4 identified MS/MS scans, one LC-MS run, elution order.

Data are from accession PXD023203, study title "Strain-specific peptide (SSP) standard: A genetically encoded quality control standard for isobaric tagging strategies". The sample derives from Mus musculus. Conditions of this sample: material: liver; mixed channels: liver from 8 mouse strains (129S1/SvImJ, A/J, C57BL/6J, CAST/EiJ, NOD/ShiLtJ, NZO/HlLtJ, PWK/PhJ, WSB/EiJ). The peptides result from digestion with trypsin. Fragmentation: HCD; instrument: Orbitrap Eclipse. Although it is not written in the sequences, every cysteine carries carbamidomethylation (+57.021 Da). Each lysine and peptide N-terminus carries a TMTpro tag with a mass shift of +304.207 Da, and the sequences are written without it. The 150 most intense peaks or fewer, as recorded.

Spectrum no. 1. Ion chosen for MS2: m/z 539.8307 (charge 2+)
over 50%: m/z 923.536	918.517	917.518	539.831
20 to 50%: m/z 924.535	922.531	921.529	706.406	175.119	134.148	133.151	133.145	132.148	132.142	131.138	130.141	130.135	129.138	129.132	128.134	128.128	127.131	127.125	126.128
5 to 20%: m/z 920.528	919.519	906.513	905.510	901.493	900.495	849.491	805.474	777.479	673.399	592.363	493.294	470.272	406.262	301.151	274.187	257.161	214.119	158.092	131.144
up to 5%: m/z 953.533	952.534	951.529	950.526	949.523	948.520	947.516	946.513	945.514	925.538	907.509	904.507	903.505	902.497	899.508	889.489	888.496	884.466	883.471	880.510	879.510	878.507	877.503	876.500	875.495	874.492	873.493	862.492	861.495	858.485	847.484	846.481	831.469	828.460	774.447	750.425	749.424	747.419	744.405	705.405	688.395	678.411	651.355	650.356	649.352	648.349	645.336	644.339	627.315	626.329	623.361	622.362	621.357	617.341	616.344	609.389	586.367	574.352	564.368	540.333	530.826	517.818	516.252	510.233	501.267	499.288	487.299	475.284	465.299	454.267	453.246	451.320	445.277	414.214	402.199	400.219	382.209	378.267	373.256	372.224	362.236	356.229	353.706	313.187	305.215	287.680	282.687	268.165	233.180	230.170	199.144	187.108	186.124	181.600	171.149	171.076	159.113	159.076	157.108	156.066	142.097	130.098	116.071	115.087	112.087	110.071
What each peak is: 539.831 = prec++, 706.406 = b_4, 175.119 = y_1, 133.145 = tag reporter, 129.138 = tag reporter, 132.148 = tag reporter, 130.135 = tag reporter, 133.151 = tag reporter, 134.148 = tag reporter, 128.128 = tag reporter, 127.131 = tag reporter, 128.134 = tag reporter, 129.132 = tag reporter, 127.125 = tag reporter, 130.141 = tag reporter, 132.142 = tag reporter, 131.138 = tag reporter, 126.128 = tag reporter, 131.144 = tag reporter, 805.474 = b_5, 592.363 = b_3, 493.294 = b_2, 257.161 = y_2-NH3, 470.272 = y_4-NH3, 158.092 = y_1-NH3, 673.399 = y_6, 301.151 = int. SVN, 777.479 = a_5, 406.262 = b_1, 274.187 = y_2, 400.219 = int. SVNV, 373.256 = y_3, 313.187 = int. VNV, 564.368 = a_3, 678.411 = a_4, 475.284 = b_2-H2O, 487.299 = y_4, 586.367 = y_5, 305.215 = cleaved tag, 540.333 = prec++ iso1, 530.826 = prec-H2O++, 356.229 = y_3-NH3, 574.352 = b_3-H2O, 112.087 = imm. R-NH3, 157.108 = y_1-H2O, 378.267 = a_1, 688.395 = b_4-H2O, 465.299 = a_2
Candidate: TSVNVVR (very high, 99%)
PTMs: only the fixed ones

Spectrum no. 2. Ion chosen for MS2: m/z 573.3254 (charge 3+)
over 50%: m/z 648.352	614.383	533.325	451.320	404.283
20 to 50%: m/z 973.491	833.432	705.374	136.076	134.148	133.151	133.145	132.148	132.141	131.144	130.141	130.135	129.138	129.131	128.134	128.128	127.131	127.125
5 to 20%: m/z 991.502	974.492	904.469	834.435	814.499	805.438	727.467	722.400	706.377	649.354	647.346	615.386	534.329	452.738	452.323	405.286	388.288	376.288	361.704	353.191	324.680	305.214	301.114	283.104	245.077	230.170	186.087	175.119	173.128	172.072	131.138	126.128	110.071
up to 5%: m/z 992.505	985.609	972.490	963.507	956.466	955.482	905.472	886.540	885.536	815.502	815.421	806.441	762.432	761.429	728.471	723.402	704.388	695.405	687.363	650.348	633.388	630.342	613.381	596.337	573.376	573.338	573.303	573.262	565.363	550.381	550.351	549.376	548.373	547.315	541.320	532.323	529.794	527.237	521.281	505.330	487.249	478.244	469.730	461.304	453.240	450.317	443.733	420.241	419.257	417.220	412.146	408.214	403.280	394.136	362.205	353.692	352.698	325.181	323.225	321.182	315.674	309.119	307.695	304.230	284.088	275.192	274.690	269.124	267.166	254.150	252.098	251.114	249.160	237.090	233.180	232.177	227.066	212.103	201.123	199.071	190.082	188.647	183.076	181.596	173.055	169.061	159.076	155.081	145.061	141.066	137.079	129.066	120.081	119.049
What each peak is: 614.383 = y_2, 451.320 = y_1, 404.283 = b_1, 648.352 = b_3, 533.325 = b_2, 129.138 = tag reporter, 130.135 = tag reporter, 705.374 = b_4, 133.145 = tag reporter, 833.432 = b_5, 973.491 = b_7-H2O, 132.141 = tag reporter, 132.148 = tag reporter, 127.125 = tag reporter, 134.148 = tag reporter, 131.144 = tag reporter, 128.128 = tag reporter, 127.131 = tag reporter, 133.151 = tag reporter, 128.134 = tag reporter, 129.131 = tag reporter, 136.076 = imm. Y, 130.141 = tag reporter, 131.138 = tag reporter, 126.128 = tag reporter, 305.214 = cleaved tag, 727.467 = y_3, 615.386 = y_2 iso1, 814.499 = y_4, 173.128 = int. SL-CO, 186.087 = int. GQ, 904.469 = b_6, 452.323 = y_1 iso1, 805.438 = a_5, 649.354 = b_3 iso1, 301.114 = int. DGQ, 376.288 = a_1, 991.502 = b_7, 974.492 = b_7-H2O iso1, 405.286 = b_1 iso1, 834.435 = b_5 iso1, 245.077 = int. ED, 534.329 = b_2 iso1, 706.377 = b_4 iso1, 227.066 = int. ED-H2O, 173.055 = int. DG, 630.342 = b_3-H2O, 505.330 = a_2, 687.363 = b_4-H2O, 885.536 = y_5, 815.421 = b_5-H2O, 307.695 = y_2++, 815.502 = y_4 iso1, 728.471 = y_3 iso1, 992.505 = b_7 iso1, 963.507 = a_7, 159.076 = int. AS, 145.061 = int. DG-CO, 141.066 = int. AS-H2O, 137.079 = imm. Y iso1, 201.123 = int. SL, 905.472 = b_6 iso1, 806.441 = a_5 iso1, 886.540 = y_5 iso1
Candidate: VEDGQASLYK (very high, 99%)
PTMs: only the fixed ones

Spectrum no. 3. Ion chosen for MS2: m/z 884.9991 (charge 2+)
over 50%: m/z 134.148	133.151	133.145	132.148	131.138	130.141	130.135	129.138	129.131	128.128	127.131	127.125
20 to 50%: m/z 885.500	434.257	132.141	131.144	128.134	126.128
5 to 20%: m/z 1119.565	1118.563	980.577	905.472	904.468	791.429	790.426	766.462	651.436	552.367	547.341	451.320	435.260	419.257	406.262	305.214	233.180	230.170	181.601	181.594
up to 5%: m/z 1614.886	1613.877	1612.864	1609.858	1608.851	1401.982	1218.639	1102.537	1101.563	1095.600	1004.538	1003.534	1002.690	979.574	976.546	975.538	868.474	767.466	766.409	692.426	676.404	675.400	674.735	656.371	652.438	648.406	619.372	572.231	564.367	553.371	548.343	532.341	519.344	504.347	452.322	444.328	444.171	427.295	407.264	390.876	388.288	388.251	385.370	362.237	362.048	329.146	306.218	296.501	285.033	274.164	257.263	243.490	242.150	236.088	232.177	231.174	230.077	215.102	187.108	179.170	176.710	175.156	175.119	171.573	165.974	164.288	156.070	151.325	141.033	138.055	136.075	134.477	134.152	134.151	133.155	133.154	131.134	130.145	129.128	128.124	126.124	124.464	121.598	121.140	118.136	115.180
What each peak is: 133.145 = tag reporter, 132.148 = tag reporter, 134.148 = tag reporter, 130.141 = tag reporter, 131.138 = tag reporter, 129.138 = tag reporter, 133.151 = tag reporter, 130.135 = tag reporter, 128.128 = tag reporter, 127.131 = tag reporter, 127.125 = tag reporter, 129.131 = tag reporter, 128.134 = tag reporter, 132.141 = tag reporter, 126.128 = tag reporter, 131.144 = tag reporter, 434.257 = b_1, 451.320 = y_1, 305.214 = cleaved tag, 790.426 = b_4, 435.260 = b_1 iso1, 651.436 = y_3, 552.367 = y_2, 547.341 = b_2, 1118.563 = b_7, 791.429 = b_4 iso1, 904.468 = b_5, 766.462 = y_4, 406.262 = a_1, 905.472 = b_5 iso1, 652.438 = y_3 iso1, 675.400 = b_3, 553.371 = y_2 iso1, 548.343 = b_2 iso1, 452.322 = y_1 iso1, 767.466 = y_4 iso1, 979.574 = y_6, 129.128 = tag reporter, 130.145 = tag reporter, 128.124 = tag reporter, 1003.534 = b_6, 329.146 = int. DNV, 975.538 = a_6, 131.134 = tag reporter, 306.218 = cleaved tag iso1, 519.344 = a_2, 134.152 = tag reporter, 133.155 = tag reporter, 407.264 = a_1 iso1, 444.171 = int. DNVD, 126.124 = tag reporter, 134.151 = tag reporter, 133.154 = tag reporter
Candidate: ELQDNVDVTK (very high, 99%)
PTMs: only the fixed ones

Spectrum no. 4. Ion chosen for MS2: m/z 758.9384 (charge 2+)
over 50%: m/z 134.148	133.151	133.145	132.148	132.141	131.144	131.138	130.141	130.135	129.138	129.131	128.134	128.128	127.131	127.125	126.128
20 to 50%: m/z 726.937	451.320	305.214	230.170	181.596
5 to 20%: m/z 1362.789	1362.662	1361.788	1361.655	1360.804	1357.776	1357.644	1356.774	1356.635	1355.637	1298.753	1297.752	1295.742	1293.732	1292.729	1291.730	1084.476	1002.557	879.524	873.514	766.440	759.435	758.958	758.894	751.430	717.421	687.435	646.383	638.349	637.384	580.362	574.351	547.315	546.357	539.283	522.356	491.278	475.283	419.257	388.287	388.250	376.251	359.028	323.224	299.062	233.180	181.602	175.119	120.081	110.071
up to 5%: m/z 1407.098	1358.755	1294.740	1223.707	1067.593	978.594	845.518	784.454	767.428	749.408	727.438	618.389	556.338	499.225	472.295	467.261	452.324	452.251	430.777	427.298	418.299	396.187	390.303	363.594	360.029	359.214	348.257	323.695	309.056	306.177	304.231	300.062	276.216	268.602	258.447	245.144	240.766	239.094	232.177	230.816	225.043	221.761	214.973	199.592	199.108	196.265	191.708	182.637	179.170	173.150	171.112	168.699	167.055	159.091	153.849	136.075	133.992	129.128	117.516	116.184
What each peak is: 133.145 = tag reporter, 133.151 = tag reporter, 128.128 = tag reporter, 127.125 = tag reporter, 132.148 = tag reporter, 130.141 = tag reporter, 134.148 = tag reporter, 129.138 = tag reporter, 127.131 = tag reporter, 131.144 = tag reporter, 129.131 = tag reporter, 130.135 = tag reporter, 132.141 = tag reporter, 128.134 = tag reporter, 126.128 = tag reporter, 131.138 = tag reporter, 451.320 = y_1, 305.214 = cleaved tag, 726.937 = prec-CH4SO++, 766.440 = y_3, 574.351 = b_3-CH4SO, 687.435 = b_4-CH4SO, 879.524 = y_4, 580.362 = y_2, 475.283 = b_2-CH4SO, 638.349 = b_3, 1002.557 = b_6-CH4SO, 539.283 = b_2, 873.514 = b_5-CH4SO, 751.430 = b_4, 978.594 = y_5, 452.324 = y_1 iso1, 129.128 = tag reporter, 727.438 = prec-CH4SO++ iso1, 452.251 = b_1, 159.091 = imm. W, 749.408 = y_3-NH3
Candidate: M(ox)SVIWEK (very high, 99%)
PTMs: oxidation on M1